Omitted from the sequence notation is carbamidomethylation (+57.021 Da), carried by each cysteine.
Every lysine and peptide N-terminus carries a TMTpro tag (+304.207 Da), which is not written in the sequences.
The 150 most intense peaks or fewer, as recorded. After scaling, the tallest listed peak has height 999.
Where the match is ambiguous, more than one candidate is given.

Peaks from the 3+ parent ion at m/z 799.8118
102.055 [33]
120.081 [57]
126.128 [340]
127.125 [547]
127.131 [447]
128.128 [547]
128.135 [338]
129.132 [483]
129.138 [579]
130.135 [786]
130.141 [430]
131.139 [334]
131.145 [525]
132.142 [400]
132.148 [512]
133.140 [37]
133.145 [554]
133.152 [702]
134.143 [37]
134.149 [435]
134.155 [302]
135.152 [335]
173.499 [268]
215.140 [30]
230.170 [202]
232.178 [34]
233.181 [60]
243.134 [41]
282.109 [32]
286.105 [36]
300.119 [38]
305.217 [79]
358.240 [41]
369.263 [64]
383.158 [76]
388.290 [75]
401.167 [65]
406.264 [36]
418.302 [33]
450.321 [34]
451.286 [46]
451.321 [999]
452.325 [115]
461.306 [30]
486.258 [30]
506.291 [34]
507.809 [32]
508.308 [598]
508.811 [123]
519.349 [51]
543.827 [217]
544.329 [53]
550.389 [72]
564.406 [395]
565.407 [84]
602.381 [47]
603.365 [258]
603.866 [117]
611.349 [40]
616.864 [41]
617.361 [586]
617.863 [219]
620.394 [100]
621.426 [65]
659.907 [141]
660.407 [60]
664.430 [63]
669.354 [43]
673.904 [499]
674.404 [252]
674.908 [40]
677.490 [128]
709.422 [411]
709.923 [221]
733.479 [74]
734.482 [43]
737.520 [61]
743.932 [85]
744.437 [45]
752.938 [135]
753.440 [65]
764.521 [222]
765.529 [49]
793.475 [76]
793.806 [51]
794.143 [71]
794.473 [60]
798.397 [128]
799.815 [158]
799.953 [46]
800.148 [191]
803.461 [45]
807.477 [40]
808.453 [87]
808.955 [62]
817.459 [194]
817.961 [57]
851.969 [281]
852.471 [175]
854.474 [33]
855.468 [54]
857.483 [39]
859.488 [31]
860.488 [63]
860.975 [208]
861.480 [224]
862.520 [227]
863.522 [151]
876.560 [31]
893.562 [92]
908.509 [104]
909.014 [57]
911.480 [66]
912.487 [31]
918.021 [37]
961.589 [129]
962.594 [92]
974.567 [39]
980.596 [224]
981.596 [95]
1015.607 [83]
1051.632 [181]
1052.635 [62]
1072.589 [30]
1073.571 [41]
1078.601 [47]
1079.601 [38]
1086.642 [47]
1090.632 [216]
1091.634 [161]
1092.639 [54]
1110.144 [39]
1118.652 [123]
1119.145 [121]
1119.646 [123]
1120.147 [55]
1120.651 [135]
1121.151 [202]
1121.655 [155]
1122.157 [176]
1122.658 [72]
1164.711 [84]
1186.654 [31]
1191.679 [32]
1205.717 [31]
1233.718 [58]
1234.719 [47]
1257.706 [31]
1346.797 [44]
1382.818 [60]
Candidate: KYDAFLASESLIK [confident, 99%]
Mods: only the fixed ones
Molecular formula: C93[13C]21H184N18[15N]6O30
Calculated monoisotopic mass: 2396.4137 Da
Mass error: -0.0 ppm
Explained intensity: 75%
Backbone bonds with an ion: 11 of 12
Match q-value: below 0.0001
Protein match: Large ribosomal subunit protein uL1 (Rpl10a, P53026)
Protein positions: 106-118
Measured neutral mass: 2396.414 Da
Order taken from the database: Y2-D3
Marked peaks:
102.055,imm. E
120.081,imm. F
126.128,reporter ion
127.125,reporter ion
127.131,reporter ion
128.128,reporter ion
128.135,reporter ion
129.132,reporter ion
129.138,reporter ion
130.135,reporter ion
130.141,reporter ion
131.139,reporter ion
131.145,reporter ion
132.142,reporter ion
132.148,reporter ion
133.140,reporter ion
133.145,reporter ion
133.152,reporter ion
134.143,reporter ion
134.149,reporter ion
134.155,reporter ion
135.152,reporter ion
305.217,tag ion
369.263,b1^2+
451.321,y1
452.325,y1 isotope
508.308,b3^2+
508.811,b3^2+ isotope
543.827,b4^2+
544.329,b4^2+ isotope
564.406,y2
565.407,y2 isotope
617.361,b5^2+
617.863,b5^2+ isotope
673.904,b6^2+
674.404,b6^2+ isotope
674.908,b6^2+ 2nd isotope
677.490,y3
709.422,b7^2+
709.923,b7^2+ isotope
737.520,b1
743.932,b8-18^2+
744.437,b8-18^2+ isotope
752.938,b8^2+
753.440,b8^2+ isotope
764.521,y4
765.529,y4 isotope
799.815,parent^3+
800.148,parent^3+ isotope
808.453,b9-18^2+
808.955,b9-18^2+ isotope
817.459,b9^2+
817.961,b9^2+ isotope
851.969,b10-18^2+
852.471,b10-18^2+ isotope
860.975,b10^2+
861.480,b10^2+ isotope
893.562,y5
908.509,b11-18^2+
909.014,b11-18^2+ isotope
980.596,y6
981.596,y6 isotope
1015.607,b3
1051.632,y7
1052.635,y7 isotope
1086.642,b4
1164.711,y8
1205.717,a5
1233.718,b5
1234.719,b5 isotope
1346.797,b6
1382.818,y10

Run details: Taxonomy: Mus musculus. The digesting enzyme was trypsin. Instrument and fragmentation method: Orbitrap Fusion, HCD.